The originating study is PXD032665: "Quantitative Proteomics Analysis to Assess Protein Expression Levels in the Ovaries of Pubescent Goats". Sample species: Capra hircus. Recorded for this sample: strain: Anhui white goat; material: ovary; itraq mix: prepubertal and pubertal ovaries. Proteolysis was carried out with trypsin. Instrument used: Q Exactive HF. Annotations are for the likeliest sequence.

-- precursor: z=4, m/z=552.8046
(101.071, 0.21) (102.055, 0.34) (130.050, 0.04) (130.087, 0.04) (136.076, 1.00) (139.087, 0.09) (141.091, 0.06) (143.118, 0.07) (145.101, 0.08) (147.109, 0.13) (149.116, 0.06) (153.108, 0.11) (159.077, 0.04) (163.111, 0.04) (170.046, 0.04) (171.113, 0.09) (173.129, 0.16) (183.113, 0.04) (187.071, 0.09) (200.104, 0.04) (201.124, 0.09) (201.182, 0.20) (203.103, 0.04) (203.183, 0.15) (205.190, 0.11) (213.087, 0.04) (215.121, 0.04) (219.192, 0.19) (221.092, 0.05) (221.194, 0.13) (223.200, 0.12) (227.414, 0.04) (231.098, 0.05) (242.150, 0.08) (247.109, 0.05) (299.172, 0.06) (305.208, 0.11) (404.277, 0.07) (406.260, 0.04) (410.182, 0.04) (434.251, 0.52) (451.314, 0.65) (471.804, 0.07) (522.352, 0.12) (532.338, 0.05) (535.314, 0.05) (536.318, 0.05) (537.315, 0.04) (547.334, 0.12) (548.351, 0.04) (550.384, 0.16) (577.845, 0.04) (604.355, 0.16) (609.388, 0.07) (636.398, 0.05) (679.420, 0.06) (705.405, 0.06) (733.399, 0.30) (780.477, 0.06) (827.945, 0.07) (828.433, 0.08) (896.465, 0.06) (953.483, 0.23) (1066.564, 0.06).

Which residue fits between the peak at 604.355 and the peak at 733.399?
The step is 129.044; glutamate (E) has residue mass 129.043 and matches it.

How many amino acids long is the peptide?
The peptide has 14 residues.

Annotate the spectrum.
101.07 immonium Q, 102.06 immonium E, 136.08 immonium Y, 143.12 internal LG-CO, 159.08 internal GE-CO, 171.11 internal LG, 187.07 internal GE, 213.09 internal TE-H2O, 221.09 internal YG, 231.10 internal TE, 242.15 internal LQ, 299.17 internal GLQ, 305.21 tag ion, 406.26 a1, 434.25 b1, 451.31 y1, 547.33 b2, 550.38 y2, 604.36 b3, 679.42 y3, 705.41 a4, 733.40 b4, 780.48 y4, 896.47 b5, 953.48 b6, 1066.56 b7

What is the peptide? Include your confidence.
(itraq8)-ELGEYGLQAYTEVK(itraq8) [99%]

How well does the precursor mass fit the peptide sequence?
Referenced to the computed m/z of 552.8057, the error is -1.9 ppm.

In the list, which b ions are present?
b1, b2, b3, b4, b5, b6 and b7.

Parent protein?
aldehyde dehydrogenase (NAD(+)) (ALDH2, A0A8C2RNY7), residues 496 to 509.

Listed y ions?
y1, y2, y3 and y4.